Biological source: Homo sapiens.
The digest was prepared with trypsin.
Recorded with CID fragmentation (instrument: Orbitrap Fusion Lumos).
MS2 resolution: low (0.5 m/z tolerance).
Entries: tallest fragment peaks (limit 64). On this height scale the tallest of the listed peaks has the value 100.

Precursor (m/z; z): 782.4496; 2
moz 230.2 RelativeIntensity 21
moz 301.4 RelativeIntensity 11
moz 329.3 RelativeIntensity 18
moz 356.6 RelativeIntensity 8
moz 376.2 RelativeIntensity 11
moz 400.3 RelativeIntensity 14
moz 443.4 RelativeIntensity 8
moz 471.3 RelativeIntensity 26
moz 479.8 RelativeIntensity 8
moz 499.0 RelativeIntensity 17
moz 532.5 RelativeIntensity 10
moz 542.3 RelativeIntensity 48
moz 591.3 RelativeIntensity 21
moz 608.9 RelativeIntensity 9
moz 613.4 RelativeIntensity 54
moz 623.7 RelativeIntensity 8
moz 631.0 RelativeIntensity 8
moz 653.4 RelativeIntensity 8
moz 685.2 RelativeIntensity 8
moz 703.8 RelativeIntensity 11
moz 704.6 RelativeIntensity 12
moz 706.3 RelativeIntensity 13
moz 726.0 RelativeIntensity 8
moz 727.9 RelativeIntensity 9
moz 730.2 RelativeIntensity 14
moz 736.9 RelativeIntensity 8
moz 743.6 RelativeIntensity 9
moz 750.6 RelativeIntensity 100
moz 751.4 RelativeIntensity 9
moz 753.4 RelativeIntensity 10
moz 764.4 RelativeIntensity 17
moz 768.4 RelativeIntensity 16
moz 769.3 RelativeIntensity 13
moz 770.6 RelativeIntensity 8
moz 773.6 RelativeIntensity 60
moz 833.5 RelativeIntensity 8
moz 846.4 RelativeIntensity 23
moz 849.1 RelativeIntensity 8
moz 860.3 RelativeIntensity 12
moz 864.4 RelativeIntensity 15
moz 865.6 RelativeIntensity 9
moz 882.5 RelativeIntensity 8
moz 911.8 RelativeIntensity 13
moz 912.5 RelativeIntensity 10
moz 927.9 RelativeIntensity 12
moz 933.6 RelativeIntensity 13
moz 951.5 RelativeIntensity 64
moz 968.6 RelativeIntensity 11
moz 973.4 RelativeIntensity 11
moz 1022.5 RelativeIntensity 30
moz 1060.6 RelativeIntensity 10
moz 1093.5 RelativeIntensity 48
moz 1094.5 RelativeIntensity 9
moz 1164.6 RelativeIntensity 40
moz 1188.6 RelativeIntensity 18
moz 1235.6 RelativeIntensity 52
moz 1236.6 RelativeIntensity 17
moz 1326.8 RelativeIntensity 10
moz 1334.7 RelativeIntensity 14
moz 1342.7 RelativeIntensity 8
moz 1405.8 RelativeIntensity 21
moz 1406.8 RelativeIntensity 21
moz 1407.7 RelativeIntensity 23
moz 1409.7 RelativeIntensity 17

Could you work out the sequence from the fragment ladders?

The precursor m/z of 782.4496 at charge 2+ translates to a neutral mass of 1562.885 Da.

In the y series, reading runs from the C-terminus and begins at water plus a proton (19.018):
y1 376.2: +357.2 = K(+229.16)
y3 591.3: +215.1 = a mass that would fit N + T, or Q + S
y4 704.6: +113.3 = L/I
y5 864.4: +159.8 = C(+57.02)
y6 951.5: +87.1 = S
y7 1022.5: +71.0 = A
y8 1093.5: +71.0 = A
y9 1164.6: +71.1 = A
y10 1235.6: +71.0 = A
The gap from the last y ion to the whole peptide (MH+) is 328.3, which corresponds to V with the terminal +229.16

b series read N-terminus first; origin at a proton (1.007):
b1 329.3: +328.3 = V with the terminal +229.16
b2 400.3: +71.0 = A
b3 471.3: +71.0 = A
b4 542.3: +71.0 = A
b5 613.4: +71.1 = A
b7 860.3: +246.9 = a mass that would fit C(+57.02) + S
b8 973.4: +113.1 = L/I
b9 1060.6: +87.2 = S
b10 1188.6: +128.0 = Q
From the final b ion to the whole peptide (MH+ minus water): 357.3 = K(+229.16)

Match: (+229.16)-VAAAASC(+57.02)LSQK(+229.16), calculated mass 1562.886 Da. The mass differences alone cannot distinguish L from I.

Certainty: 99%
Peaks accounted for:
| m/z | ion |
|---|---|
| 301.4 | a1 |
| 329.3 | b1 |
| 376.2 | y1 |
| 400.3 | b2 |
| 443.4 | a3 |
| 471.3 | b3 |
| 542.3 | b4 |
| 591.3 | y3 |
| 613.4 | b5 |
| 704.6 | y4 |
| 773.6 | precursor-H2O 2+ |
| 846.4 | y5-H2O |
| 860.3 | b7 |
| 864.4 | y5 |
| 865.6 | y5 iso1 |
| 951.5 | y6 |
| 973.4 | b8 |
| 1022.5 | y7 |
| 1060.6 | b9 |
| 1093.5 | y8 |
| 1094.5 | y8 iso1 |
| 1164.6 | y9 |
| 1188.6 | b10 |
| 1235.6 | y10 |
| 1236.6 | y10 iso1 |